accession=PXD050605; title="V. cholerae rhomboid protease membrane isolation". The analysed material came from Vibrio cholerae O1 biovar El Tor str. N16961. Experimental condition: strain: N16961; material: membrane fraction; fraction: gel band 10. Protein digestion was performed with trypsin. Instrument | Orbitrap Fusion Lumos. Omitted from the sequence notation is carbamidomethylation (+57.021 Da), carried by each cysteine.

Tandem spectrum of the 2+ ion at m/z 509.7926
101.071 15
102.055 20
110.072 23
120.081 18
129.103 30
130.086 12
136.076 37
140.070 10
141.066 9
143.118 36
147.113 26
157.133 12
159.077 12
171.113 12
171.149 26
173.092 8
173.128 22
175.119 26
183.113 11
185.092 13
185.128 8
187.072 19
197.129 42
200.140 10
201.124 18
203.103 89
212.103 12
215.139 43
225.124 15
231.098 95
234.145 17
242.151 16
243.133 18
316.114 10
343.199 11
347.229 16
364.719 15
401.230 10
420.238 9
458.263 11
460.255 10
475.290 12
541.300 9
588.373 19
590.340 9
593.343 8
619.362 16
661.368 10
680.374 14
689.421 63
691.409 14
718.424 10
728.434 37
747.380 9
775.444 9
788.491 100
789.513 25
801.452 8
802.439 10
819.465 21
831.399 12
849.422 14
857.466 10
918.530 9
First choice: TEVTLQLSK [0.99]
Modifications: none
Calculated monoisotopic mass: 1017.5706 Da
Precursor mass error: +0.0 ppm
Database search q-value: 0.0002
Protein: ATP-dependent Clp protease, ATP-binding subunit ClpA (VC_1144, Q9KSW2)
Protein positions: 505-513
Order taken from the database: T1-E2
What each peak is:
101.071 15 immonium Q
102.055 20 immonium E
110.072 23 none
120.081 18 none
129.103 30 y1-H2O
130.086 12 y1-NH3
136.076 37 none
140.070 10 none
141.066 9 none
143.118 36 none
147.113 26 y1
157.133 12 none
159.077 12 none
171.113 12 none
171.149 26 none
173.092 8 none
173.128 22 none
175.119 26 none
183.113 11 none
185.092 13 none
185.128 8 none
187.072 19 none
197.129 42 none
200.140 10 none
201.124 18 none
203.103 89 a2
212.103 12 none
215.139 43 none
225.124 15 none
231.098 95 b2
234.145 17 y2
242.151 16 none
243.133 18 none
316.114 10 none
343.199 11 internal TLQ
347.229 16 y3
364.719 15 none
401.230 10 none
420.238 9 none
458.263 11 y4-NH3
460.255 10 none
475.290 12 y4
541.300 9 none
588.373 19 y5
590.340 9 none
593.343 8 none
619.362 16 none
661.368 10 none
680.374 14 none
689.421 63 y6
691.409 14 none
718.424 10 none
728.434 37 none
747.380 9 none
775.444 9 none
788.491 100 y7
789.513 25 none
801.452 8 none
802.439 10 none
819.465 21 none
831.399 12 none
849.422 14 none
857.466 10 none
918.530 9 none